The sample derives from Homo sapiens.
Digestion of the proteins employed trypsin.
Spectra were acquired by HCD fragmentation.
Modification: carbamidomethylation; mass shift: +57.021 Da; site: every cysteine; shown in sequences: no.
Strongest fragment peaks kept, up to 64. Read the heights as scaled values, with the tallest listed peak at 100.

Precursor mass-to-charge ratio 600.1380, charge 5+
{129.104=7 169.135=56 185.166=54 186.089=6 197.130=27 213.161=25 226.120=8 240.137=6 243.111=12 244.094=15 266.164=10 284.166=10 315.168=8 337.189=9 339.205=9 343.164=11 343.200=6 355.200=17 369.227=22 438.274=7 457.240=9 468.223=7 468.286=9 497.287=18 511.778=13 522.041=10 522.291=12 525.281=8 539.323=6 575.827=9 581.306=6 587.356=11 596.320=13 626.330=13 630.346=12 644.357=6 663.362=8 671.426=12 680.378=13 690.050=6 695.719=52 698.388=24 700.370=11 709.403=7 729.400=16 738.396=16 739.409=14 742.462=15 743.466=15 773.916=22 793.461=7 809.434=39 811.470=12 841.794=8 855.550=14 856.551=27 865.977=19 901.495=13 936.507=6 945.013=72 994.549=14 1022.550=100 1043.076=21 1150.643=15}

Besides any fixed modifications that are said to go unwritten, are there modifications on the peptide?
No modifications to list.

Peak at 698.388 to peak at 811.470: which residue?
The spacing of 113.082 matches leucine or isoleucine (L/I), whose residue mass is 113.084.

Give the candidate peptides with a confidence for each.
- VLGSVGGQLTPVSALAASTHKPWLEQPPR - 99%

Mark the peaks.
y3 369.227 | y4 497.287 | y5 626.330 | y6 739.409 | y8 1022.550 | y8^2 511.778 | y9 1150.643 | y9^2 575.827 | y10^2 644.357 | y12^2 738.396 | y13^2 773.916 | y14^2 809.434 | y15^2 865.977 | y16^2 901.495 | y17^2 945.013 | y17^3 630.346 | y18^2 994.549 | y18^3 663.362 | y19^2 1043.076 | y19^3 695.719 | y20^3 729.400 | b2 213.161 | b8 698.388 | b9 811.470 | y17-NH3^2 936.507 | b4-H2O 339.205 | b5-H2O 438.274 | b8-H2O 680.378 | b9-H2O 793.461 | a2 185.166 | int PV-CO 169.135 | int GQ 186.089 | int PV 197.130 | int QP 226.120 | int GGQ 243.111 | int HK 266.164 | int QLT 343.200 | int PVSA 355.200 | int PVSAL 468.286 | int PVSALA 539.323

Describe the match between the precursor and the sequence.
Using the theoretical m/z of 600.1321, one obtains an error of +9.8 ppm.

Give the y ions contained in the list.
y3, y4, y5, y6, y8, y9, y10, y12, y13, y14, y15, y16, y17, y18, y19 and y20.

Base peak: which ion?
m/z 1022.550 corresponds to y8, i.e. the last 8 residues (PWLEQPPR), charge 1+.